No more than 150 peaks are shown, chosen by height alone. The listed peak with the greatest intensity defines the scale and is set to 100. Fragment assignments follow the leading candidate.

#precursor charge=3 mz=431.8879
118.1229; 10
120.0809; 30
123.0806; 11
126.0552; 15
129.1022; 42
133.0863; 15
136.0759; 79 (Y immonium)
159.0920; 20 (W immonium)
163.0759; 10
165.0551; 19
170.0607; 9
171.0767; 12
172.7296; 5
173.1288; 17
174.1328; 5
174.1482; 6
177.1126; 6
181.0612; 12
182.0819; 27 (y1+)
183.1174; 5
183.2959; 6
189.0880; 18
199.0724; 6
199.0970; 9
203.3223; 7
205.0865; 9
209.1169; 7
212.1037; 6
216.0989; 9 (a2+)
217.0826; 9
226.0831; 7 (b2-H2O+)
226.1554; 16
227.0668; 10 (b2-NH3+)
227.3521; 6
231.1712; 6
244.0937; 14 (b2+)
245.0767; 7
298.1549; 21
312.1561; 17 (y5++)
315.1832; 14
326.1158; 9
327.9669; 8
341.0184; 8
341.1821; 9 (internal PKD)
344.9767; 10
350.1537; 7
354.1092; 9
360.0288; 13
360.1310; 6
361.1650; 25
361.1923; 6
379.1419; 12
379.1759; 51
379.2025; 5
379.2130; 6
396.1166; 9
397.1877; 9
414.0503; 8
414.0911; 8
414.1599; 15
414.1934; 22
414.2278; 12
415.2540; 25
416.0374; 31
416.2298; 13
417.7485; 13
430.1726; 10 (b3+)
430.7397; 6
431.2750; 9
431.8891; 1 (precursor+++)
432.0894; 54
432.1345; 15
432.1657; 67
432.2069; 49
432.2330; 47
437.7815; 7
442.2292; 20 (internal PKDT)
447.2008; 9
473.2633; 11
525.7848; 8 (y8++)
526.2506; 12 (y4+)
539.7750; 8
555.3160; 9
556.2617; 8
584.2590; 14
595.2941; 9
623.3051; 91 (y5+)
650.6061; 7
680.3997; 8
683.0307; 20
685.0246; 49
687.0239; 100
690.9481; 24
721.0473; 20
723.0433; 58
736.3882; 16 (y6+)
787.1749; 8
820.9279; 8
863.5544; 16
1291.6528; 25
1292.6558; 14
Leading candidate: NEWKLPKDTY
Confidence: 0.99
Modifications: none
Calculated monoisotopic mass: 1292.6401 Da
Mass error: +1.4 ppm
Share of listed intensity explained: 20%
Cleavages seen: 6 of 9
Source protein: Transcription elongation factor SPT6 (SUPT6H, Q7KZ85)
Taxon: Homo sapiens
Observed mass: 1292.642 Da
Order not shown by the fragments: N1-E2, K7-T9

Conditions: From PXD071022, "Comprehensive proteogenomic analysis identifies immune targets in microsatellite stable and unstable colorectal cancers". Sample origin: Homo sapiens. The sample: material: primary tumor tissue (colon); clinical group: colorectal signet ring cell carcinoma; extract: HLA class I peptides (W6/32 immunoprecipitation). A protease was not used on the sample before the peptides were measured. Instrument | Orbitrap Ascend.